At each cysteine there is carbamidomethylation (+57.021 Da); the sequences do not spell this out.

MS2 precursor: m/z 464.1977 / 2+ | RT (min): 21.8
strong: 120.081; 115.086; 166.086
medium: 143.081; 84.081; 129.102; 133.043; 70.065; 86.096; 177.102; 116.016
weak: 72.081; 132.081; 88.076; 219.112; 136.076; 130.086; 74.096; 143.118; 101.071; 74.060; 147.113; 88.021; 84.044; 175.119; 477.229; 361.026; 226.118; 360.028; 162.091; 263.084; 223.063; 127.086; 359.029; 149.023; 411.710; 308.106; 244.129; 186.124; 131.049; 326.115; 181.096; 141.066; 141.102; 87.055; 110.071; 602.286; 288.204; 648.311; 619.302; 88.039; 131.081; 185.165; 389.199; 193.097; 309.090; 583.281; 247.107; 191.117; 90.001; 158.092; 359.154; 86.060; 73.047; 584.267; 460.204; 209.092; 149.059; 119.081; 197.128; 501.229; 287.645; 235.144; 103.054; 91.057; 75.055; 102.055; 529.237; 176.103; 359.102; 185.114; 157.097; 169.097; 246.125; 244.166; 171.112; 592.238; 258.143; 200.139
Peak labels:
m/z 74.060: immonium T
m/z 84.081: immonium K-NH3
m/z 88.039: immonium D
m/z 115.086: a2
m/z 120.081: immonium F
m/z 133.043: immonium C(cam)
m/z 143.081: b2
m/z 166.086: y1
m/z 244.129: internal-DK
m/z 308.106: y2-H2O
m/z 326.115: y2
m/z 359.154: internal-DKD
m/z 460.204: internal-DKDT
m/z 501.229: b5
m/z 584.267: b6-H2O
m/z 602.286: b6
Proposed peptide: AADKDTCF, probability 90%
Precursor error: +0.5 ppm | Cleavages seen: 4 of 7 | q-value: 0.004 | Residues the ladder does not order: D3-D5

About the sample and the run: The sample: genotype: wild type. Protease for the digest: trypsin. Fragmentation technique: HCD.